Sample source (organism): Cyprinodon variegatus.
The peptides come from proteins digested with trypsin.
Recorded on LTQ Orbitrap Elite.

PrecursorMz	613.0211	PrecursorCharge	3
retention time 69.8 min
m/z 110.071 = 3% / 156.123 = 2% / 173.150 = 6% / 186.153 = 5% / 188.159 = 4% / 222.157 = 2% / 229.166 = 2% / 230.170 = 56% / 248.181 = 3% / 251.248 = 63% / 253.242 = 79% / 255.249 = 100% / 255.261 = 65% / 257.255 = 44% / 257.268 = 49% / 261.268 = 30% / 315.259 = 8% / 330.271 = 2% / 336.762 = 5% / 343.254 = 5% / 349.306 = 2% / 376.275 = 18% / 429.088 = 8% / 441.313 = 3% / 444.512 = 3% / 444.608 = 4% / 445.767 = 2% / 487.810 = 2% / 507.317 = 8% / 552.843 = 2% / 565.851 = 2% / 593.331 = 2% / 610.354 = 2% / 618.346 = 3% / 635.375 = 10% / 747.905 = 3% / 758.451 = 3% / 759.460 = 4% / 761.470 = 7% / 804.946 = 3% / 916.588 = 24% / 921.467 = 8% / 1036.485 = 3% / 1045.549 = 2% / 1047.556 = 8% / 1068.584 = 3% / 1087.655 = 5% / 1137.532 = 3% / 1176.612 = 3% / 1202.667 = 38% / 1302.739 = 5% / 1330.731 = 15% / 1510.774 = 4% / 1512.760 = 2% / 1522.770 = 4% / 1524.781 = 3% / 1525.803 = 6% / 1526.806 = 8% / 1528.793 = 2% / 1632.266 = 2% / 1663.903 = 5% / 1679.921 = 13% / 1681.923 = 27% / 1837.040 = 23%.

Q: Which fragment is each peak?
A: {"intact tag": 230.17, "a1": 315.26, "b1": 343.25, "y1": 376.28, "y2": 507.32, "b7-NH3++": 593.33, "y3-NH3": 618.35, "y3": 635.38, "y9++": 747.91, "b4": 916.59, "y6": 921.47, "y7": 1036.49, "b6": 1087.66, "y8": 1137.53, "b7": 1202.67, "a8": 1302.74, "b8": 1330.73, "precursor": 1837.04}

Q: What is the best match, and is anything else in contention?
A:
  (tmt)-LK(tmt)TDGNDQMK(tmt)	99%